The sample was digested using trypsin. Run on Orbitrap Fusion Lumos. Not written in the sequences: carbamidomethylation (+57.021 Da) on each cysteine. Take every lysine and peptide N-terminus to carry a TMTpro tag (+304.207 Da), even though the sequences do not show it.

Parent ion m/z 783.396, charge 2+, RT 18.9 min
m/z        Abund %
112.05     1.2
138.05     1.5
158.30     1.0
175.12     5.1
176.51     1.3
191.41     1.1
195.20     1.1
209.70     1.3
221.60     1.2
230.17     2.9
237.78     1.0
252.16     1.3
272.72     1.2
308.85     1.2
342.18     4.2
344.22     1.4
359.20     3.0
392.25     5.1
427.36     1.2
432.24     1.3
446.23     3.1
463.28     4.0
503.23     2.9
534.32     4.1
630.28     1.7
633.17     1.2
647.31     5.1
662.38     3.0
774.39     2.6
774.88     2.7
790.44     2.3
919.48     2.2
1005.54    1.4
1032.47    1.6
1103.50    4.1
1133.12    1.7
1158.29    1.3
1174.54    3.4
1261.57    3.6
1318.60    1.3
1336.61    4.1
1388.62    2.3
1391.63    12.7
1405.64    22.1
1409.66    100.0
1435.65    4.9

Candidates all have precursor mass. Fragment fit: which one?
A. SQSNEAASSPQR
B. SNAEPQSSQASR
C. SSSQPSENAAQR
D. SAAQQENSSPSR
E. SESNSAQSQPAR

The peptide is SAAQQENSSPSR (D). Matching b and y ions: 3 for A, 3 for B, 3 for C, 13 for D and 3 for E.

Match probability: 99%
Fragment matches: [(175.12, "y1+"), (359.20, "y3+"), (446.23, "y4+"), (647.31, "y6+"), (1032.47, "y9+"), (1103.50, "y10+"), (1174.54, "y11+"), (392.25, "b1+"), (463.28, "b2+"), (534.32, "b3+"), (662.38, "b4+"), (790.44, "b5+"), (919.48, "b6+"), (342.18, "y3-NH3+"), (630.28, "y6-NH3+"), (774.39, "prec-H2O++"), (774.88, "prec-NH3++")]